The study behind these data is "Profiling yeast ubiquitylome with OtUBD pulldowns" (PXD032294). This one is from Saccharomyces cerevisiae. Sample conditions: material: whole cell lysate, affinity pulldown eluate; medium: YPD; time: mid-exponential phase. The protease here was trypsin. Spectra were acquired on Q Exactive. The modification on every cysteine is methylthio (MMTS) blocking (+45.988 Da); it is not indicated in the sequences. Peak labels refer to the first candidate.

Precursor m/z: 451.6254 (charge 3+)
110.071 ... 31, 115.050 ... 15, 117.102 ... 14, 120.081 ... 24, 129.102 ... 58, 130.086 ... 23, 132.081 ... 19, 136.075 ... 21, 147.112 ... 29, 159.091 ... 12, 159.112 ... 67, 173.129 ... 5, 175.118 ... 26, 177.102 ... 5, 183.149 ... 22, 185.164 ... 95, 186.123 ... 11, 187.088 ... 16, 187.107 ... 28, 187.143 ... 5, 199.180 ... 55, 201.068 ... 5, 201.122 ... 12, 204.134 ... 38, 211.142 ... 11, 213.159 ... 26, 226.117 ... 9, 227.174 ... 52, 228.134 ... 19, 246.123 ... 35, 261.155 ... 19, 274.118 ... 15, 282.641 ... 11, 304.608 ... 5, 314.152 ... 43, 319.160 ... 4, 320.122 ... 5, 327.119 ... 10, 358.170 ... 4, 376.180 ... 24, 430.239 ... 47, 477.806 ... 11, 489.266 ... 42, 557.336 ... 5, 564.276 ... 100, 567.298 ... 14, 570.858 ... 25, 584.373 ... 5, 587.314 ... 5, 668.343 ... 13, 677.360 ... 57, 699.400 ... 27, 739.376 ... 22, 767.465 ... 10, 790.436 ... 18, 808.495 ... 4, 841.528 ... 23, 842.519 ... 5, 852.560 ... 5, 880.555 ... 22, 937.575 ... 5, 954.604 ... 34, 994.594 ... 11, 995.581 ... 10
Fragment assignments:
* 147.11 = y1 +K
* 261.16 = y2 +N
* 584.37 = y5 +PII
* 841.53 = y7 +TR
* 954.60 = y8 +I
* 477.81 = y8++
* 570.86 = y10++ +SV
* 213.16 = b2 +LV
* 129.10 = y1-H2O
* 130.09 = y1-NH3
* 937.58 = y8-NH3
* 185.16 = a2
Peptide call: LVSVITRPIINK
Certainty: 99%
Molecular formula: C62H113N17O16; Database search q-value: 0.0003; Protein match: GPI inositol-deacylase (BST1, P43571); Taxon: Saccharomyces cerevisiae